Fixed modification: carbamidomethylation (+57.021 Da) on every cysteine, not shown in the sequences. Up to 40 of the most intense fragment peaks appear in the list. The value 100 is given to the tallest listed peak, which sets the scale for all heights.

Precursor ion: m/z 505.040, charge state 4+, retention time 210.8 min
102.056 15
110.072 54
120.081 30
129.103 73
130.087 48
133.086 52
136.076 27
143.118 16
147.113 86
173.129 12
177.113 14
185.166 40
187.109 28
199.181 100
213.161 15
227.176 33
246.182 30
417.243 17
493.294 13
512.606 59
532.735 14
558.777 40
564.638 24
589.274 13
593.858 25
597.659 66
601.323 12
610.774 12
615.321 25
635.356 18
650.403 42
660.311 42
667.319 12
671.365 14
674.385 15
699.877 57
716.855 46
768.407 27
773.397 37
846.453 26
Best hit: LLVGVHGPRTPCEEILVK (0.99)
Chemical formula: C90H153N25O25S
Explained intensity: 62%
Cleavages seen: 9 of 17
Source protein: Filamin-A (FLNA, P21333)
Residues: 2590-2607
Taxon: Homo sapiens
Measured neutral mass: 2016.131 Da
Order not shown by the fragments: G4-V5, P8-E14
Peaks accounted for:
  102.056 immonium E
  110.072 immonium H
  129.103 y1-H2O
  130.087 y1-NH3
  147.113 y1
  185.166 int. LV-CO
  199.181 a2
  213.161 int. LV
  227.176 b2
  246.182 y2
  512.606 y13^3+
  564.638 y15^3+
  597.659 y16^3+
  635.356 y17^3+
  671.365 y11^2+
  699.877 y12^2+
  768.407 y13^2+
  773.397 b14^2+
  846.453 y15^2+

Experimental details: The biological material was derived from Homo sapiens. Sample details: material: colorectal tissue, microdissected cells (FFPE); clinical group: cancer. Fragmentation: HCD.